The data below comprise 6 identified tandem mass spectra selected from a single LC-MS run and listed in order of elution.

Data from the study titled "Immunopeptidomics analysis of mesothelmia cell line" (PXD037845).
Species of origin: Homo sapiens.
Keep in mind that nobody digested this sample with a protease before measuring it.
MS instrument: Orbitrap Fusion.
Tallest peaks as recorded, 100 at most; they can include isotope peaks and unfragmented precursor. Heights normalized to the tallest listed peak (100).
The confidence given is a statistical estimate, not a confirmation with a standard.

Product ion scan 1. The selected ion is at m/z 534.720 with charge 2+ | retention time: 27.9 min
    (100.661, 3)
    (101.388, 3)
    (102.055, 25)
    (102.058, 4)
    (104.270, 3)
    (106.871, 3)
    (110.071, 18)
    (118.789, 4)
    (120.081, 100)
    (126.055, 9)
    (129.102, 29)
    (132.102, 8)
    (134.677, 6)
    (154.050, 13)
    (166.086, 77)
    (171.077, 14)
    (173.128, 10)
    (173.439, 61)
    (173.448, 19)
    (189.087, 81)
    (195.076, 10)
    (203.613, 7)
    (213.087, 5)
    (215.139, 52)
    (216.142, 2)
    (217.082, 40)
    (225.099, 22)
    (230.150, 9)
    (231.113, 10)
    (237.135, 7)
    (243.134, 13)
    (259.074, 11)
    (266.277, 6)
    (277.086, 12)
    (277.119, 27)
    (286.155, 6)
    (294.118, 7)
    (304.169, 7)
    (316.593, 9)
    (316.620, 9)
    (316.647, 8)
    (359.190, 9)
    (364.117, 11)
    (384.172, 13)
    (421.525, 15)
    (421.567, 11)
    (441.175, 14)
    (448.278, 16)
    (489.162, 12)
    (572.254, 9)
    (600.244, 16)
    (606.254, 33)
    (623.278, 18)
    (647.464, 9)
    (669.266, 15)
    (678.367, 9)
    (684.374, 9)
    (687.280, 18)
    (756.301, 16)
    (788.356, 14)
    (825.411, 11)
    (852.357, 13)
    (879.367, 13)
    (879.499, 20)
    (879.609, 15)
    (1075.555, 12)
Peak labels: 166.09 y1; 606.25 y5; 852.36 y7; 217.08 b2; 364.12 b3; 600.24 b5; 687.28 b6; 277.12 y2-H2O; 788.36 y7-CH4SO; 623.28 b6-CH4SO; 669.27 b6-H2O; 756.30 b7-H2O; 189.09 a2; 572.25 a5; 225.10 int. HS; 237.14 int. VH; 259.07 int. EM[Oxidation]-H2O; 277.09 int. EM[Oxidation]; 384.17 int. M[Oxidation]VH; 441.18 int. HSSE; 102.06 Imm-E; 110.07 Imm-H; 120.08 Imm-F
Suggested sequence: SEM[Oxidation]VHSSEF - 99%
Organism: Homo sapiens | Neutral mass: 1067.425 Da

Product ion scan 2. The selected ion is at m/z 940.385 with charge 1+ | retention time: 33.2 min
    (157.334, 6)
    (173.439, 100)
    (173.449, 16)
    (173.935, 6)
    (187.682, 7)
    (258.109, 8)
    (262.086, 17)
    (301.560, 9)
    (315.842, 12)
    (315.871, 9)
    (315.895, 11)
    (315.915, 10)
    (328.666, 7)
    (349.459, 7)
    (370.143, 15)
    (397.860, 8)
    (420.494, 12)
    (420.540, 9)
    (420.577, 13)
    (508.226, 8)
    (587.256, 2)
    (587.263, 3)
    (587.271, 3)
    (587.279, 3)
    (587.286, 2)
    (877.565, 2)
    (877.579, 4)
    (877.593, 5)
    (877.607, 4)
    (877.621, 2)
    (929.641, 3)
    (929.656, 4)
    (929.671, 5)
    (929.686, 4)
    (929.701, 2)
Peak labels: 370.14 y3; 258.11 b3
Suggested sequence: GEAQANM[Oxidation]GF - 90%
Organism: Homo sapiens | Neutral mass: 939.378 Da

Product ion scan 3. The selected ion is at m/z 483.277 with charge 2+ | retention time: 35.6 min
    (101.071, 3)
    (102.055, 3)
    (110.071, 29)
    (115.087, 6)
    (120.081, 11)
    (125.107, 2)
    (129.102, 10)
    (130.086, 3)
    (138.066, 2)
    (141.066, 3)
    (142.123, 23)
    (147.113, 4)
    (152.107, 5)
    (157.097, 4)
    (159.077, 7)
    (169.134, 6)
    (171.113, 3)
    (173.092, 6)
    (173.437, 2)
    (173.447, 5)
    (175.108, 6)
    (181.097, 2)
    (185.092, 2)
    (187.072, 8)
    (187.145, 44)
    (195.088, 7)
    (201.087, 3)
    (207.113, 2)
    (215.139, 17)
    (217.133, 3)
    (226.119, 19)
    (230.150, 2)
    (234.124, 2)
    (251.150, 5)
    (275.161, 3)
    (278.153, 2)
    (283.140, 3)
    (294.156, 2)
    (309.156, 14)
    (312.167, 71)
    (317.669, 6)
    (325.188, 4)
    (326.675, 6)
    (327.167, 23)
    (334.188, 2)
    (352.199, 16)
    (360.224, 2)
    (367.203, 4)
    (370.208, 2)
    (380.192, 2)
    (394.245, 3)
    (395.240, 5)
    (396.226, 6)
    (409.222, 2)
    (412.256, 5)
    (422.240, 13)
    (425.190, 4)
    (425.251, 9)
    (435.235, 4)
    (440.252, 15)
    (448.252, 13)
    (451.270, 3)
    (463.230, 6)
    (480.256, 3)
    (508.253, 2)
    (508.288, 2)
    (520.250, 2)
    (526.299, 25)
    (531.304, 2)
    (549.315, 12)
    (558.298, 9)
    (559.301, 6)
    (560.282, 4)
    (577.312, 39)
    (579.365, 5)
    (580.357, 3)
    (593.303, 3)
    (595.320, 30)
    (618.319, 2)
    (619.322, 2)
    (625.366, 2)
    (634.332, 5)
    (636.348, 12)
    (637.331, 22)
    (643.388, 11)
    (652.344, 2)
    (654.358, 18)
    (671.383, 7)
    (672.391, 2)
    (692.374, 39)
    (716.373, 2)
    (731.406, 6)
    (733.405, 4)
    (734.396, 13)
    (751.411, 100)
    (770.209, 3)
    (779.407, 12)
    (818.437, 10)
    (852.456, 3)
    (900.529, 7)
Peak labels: 175.11 y2; 312.17 y3; 425.25 y4; 526.30 y5; 654.36 y6; 751.41 y7; 852.46 y8; 215.14 b2; 440.25 b4; 396.23 b7^2+; 157.10 y2-H2O; 294.16 y3-H2O; 508.29 y5-H2O; 636.35 y6-H2O; 637.33 y6-NH3; 733.41 y7-H2O; 367.20 y7-H2O^2+; 422.24 b4-H2O; 187.15 a2; 412.26 a4; 195.09 int. HG; 226.12 int. PQ; 251.15 int. IH; 309.16 int. TPQ-H2O; 327.17 int. TPQ; 334.19 int. TIH-H2O; 352.20 int. TIH; 409.22 int. TIHG; 480.26 int. QTIH; 577.31 int. PQTIH; 634.33 int. PQTIHG; 101.07 Imm-Q; 110.07 Imm-H
Suggested sequence: ITPQTIHGV - 99%
Organism: Homo sapiens | Neutral mass: 964.539 Da

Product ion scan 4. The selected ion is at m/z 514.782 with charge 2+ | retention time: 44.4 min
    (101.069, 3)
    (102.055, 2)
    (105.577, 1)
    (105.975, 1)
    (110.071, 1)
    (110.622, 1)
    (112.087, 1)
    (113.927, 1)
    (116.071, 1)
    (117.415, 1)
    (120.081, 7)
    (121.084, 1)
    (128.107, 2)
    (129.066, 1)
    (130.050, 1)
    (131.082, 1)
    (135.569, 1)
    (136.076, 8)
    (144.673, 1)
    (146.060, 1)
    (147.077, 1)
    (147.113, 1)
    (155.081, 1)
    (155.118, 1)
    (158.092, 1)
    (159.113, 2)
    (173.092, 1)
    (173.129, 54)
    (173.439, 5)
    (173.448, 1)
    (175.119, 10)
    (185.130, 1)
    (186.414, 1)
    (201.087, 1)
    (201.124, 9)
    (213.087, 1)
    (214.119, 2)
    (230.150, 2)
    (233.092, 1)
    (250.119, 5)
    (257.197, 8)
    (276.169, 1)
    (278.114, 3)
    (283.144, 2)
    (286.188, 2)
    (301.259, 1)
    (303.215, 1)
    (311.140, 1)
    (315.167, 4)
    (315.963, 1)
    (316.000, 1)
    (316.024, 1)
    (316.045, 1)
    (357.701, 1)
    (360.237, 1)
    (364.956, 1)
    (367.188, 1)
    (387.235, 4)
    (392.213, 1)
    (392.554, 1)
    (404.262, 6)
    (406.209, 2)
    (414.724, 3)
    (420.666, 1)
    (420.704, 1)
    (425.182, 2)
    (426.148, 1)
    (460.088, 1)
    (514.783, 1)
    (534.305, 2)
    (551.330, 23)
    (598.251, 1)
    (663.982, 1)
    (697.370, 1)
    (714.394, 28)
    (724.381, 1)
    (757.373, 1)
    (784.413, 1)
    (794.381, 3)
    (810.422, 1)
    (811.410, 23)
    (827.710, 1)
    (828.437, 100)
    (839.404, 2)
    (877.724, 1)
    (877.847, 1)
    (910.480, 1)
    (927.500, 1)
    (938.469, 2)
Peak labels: 175.12 y1; 303.22 y2; 404.26 y3; 551.33 y4; 276.17 y4^2+; 714.39 y5; 357.70 y5^2+; 828.44 y6; 414.72 y6^2+; 927.50 y7; 201.12 b2; 315.17 b3; 158.09 y1-NH3; 286.19 y2-NH3; 387.24 y3-NH3; 534.31 y4-NH3; 697.37 y5-NH3; 810.42 y6-H2O; 811.41 y6-NH3; 406.21 y6-NH3^2+; 910.48 y7-NH3; 173.13 a2; 514.78 prec^2+; 214.12 int. VN; 230.15 int. TK; 250.12 int. NY-CO; 278.11 int. NY; 283.14 int. YF-CO; 311.14 int. YF; 425.18 int. NYF; 112.09 Imm-R-NH3; 120.08 Imm-F; 136.08 Imm-Y; 121.08 Imm-F 13C
Suggested sequence: TVNYFTKR - 99%
Neutral mass: 1027.549 Da

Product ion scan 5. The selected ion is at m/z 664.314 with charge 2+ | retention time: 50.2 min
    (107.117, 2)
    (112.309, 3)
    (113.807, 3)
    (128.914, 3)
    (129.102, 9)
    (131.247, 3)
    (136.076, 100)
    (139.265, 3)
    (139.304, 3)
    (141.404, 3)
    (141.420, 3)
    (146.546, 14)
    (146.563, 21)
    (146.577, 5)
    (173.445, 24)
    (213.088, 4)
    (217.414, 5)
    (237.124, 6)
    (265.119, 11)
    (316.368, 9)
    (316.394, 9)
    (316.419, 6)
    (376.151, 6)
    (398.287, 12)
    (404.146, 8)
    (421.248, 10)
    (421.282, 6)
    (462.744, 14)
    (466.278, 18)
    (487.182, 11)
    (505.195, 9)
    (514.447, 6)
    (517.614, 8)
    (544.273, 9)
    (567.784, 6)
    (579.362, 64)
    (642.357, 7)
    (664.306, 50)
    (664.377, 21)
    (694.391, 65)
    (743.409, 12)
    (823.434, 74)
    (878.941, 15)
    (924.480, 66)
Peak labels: 466.28 y3; 579.36 y4; 694.39 y5; 823.43 y6; 924.48 y7; 462.74 y7^2+; 544.27 y8^2+; 404.15 b3; 505.20 b4; 487.18 b4-H2O; 213.09 a2; 376.15 a3; 237.12 int. YT-CO; 265.12 int. YT; 398.29 int. LRK; 136.08 Imm-Y
Suggested sequence: [Gln->pyro-Glu]-QEYTEDLRKY - 99%
Organism: Homo sapiens | Neutral mass: 1326.613 Da

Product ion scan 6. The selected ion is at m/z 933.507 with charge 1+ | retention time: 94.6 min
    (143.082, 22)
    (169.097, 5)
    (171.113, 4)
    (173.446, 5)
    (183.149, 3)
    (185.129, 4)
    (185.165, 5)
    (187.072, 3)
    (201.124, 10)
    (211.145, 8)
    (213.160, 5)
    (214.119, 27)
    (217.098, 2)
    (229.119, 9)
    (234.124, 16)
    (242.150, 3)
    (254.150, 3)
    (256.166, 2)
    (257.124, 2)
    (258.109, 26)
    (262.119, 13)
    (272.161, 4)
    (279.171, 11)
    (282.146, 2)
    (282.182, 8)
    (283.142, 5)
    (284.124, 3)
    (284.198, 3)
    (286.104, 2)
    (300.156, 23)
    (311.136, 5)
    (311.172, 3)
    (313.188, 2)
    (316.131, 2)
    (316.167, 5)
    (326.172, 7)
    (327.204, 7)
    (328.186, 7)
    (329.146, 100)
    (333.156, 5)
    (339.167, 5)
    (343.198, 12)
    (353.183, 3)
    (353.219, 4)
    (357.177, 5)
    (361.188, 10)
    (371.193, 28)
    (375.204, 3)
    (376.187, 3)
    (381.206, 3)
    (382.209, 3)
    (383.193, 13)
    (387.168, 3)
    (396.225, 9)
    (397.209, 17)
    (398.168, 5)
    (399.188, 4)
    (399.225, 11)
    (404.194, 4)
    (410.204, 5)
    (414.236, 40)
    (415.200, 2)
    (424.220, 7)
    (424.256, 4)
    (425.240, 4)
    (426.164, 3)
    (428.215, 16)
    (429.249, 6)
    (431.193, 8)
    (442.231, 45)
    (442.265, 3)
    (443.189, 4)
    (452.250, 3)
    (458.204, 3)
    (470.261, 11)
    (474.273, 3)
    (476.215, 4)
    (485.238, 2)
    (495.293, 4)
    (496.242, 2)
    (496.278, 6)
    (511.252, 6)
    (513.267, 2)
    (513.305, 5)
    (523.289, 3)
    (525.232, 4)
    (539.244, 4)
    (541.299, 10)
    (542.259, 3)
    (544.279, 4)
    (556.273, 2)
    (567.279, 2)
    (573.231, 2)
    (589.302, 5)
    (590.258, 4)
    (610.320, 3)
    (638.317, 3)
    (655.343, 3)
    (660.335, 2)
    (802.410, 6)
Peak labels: 279.17 y2; 143.08 b2; 214.12 b3; 329.15 b4; 442.23 b5; 541.30 b6; 655.34 b7; 802.41 b8; 375.20 y3-H2O; 474.27 y4-H2O; 311.14 b4-H2O; 424.22 b5-H2O; 523.29 b6-H2O; 638.32 b7-NH3; 414.24 a5; 513.31 a6; 258.11 int. AAD; 300.16 int. ADI; 327.20 int. IVN; 328.19 int. DIV; 361.19 int. VNF; 371.19 int. AADI; 399.23 int. ADIV
Suggested sequence: AAADIVNFL - 99%
Organism: Homo sapiens | Neutral mass: 932.500 Da